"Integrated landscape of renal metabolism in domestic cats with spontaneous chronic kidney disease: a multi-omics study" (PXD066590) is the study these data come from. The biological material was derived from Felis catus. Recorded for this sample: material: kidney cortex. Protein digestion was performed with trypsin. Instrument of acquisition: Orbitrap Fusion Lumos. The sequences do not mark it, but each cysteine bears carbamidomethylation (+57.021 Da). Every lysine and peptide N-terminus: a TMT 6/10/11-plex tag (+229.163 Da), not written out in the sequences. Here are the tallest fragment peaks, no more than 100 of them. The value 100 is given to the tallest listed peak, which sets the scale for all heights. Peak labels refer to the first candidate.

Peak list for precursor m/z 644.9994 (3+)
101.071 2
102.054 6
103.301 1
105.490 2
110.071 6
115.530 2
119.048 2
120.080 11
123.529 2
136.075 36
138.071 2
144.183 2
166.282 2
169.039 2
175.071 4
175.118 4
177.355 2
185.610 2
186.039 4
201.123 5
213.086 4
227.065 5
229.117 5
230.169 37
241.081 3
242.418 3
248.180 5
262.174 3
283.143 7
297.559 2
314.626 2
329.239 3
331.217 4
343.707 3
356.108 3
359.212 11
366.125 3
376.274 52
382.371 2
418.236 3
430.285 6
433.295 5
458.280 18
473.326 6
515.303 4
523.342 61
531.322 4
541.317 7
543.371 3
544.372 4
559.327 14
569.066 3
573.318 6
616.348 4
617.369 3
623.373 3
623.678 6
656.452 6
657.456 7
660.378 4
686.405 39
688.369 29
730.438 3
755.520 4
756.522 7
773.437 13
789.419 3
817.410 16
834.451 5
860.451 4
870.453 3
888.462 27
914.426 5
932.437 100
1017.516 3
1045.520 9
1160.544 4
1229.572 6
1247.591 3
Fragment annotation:
mz,ion
376.27,y1
523.34,y2
262.17,y2++
686.41,y3
343.71,y3++
773.44,y4
888.46,y5
359.21,b1
458.28,b2
559.33,b3
688.37,b4
817.41,b5
932.44,b6
1045.52,b7
1160.54,b8
1247.59,b9
870.45,y5-H2O
541.32,b3-H2O
914.43,b6-H2O
1229.57,b9-H2O
331.22,a1
430.29,a2
660.38,a4
789.42,a5
201.12,internal VT
229.12,internal DL
102.05,imm E
120.08,imm F
136.08,imm Y
230.17,tag ion
Candidates:
1. EVTEEDLN[+0.9840]SYFK | very high
PTMs: deamidation on N8; Precursor error: -0.3 ppm; Intensity explained: 76%; Cleavages seen: 11 of 11; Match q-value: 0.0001; Source protein: 3-hydroxyisobutyryl-CoA hydrolase (HIBCH, A0ABI7ZCK7); Residues: 398-409; Protein's organism: Felis catus; Order not fixed by the main ion series: none